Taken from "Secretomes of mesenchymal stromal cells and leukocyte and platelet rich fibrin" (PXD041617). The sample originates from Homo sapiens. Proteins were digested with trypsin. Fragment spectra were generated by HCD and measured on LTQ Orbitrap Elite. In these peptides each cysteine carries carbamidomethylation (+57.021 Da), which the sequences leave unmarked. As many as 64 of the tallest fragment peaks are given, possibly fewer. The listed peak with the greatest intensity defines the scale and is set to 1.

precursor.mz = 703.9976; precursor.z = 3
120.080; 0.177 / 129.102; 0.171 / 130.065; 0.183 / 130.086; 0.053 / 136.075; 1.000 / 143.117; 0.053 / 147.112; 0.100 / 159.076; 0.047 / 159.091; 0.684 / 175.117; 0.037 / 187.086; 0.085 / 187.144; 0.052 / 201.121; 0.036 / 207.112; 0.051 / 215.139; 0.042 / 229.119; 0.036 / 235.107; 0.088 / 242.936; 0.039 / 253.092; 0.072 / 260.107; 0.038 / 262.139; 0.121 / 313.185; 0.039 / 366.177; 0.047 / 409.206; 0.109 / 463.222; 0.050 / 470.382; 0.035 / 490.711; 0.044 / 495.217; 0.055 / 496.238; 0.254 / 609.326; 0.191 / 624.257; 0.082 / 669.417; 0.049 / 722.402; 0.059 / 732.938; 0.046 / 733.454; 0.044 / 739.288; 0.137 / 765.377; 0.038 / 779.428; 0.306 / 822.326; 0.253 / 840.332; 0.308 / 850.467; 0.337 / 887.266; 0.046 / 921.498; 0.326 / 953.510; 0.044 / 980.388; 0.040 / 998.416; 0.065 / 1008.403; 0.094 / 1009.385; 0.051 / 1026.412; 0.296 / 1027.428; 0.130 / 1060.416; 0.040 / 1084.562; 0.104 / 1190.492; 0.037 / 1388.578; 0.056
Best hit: HDLEEDTWYAAGILSFDK
Est. probability: 0.99
Could also be: -
Modifications: none
Theoretical neutral mass: 2108.9691 Da
Precursor mass error: +0.9 ppm
Matched intensity: 82%
Protein: Haptoglobin-related protein (HPR, P00739)
Organism: Homo sapiens
Neutral mass: 2108.971 Da
Cleavage: one end was not made by the enzyme
Labelled peaks: 120.080 immonium F, 129.102 y1-H2O, 130.086 y1-NH3, 136.075 immonium Y, 147.112 y1, 159.091 immonium W, 201.121 internal LS, 207.112 internal YA-CO, 229.119 internal DL, 235.107 internal YA, 253.092 b2, 262.139 y2, 313.185 internal AAGI, 366.177 b3, 409.206 y3, 495.217 b4, 496.238 y4, 609.326 y5, 624.257 b5, 722.402 y6, 739.288 b6, 779.428 y7, 822.326 b7-H2O, 840.332 b7, 850.467 y8, 921.498 y9, 998.416 a8, 1008.403 b8-H2O, 1026.412 b8, 1084.562 y10, 1388.578 b12